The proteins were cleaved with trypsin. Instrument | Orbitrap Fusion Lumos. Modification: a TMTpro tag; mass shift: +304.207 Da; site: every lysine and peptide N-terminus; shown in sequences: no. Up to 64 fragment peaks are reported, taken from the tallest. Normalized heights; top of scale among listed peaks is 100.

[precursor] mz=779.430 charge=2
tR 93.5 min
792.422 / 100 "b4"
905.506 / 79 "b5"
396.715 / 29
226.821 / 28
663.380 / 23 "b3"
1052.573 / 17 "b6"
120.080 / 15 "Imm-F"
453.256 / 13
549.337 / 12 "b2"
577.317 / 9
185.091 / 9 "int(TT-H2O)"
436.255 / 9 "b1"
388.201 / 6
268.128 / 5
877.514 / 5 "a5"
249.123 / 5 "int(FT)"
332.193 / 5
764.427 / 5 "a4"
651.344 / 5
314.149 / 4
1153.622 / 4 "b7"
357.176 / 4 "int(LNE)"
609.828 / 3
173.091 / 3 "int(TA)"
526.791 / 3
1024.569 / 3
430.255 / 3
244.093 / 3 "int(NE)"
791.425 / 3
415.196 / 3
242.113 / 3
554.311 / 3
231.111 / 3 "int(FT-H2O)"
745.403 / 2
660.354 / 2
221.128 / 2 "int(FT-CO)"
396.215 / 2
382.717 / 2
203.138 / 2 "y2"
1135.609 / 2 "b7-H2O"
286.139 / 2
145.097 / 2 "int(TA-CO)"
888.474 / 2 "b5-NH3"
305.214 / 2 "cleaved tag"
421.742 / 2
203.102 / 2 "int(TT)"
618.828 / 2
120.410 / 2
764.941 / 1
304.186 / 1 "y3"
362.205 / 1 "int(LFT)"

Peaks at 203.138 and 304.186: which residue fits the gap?
The match is threonine (T): gap 101.048, residue mass 101.048.

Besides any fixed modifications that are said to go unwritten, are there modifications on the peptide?
Nope.

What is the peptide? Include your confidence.
MLNELFTTTAI
Conf.: secure

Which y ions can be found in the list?
y2 and y3.

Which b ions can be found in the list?
b1, b2, b3, b4, b5, b6 and b7.

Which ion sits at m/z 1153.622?
The peak at m/z 1153.622 belongs to b7, i.e. the first 7 residues (MLNELFT), charge 1+.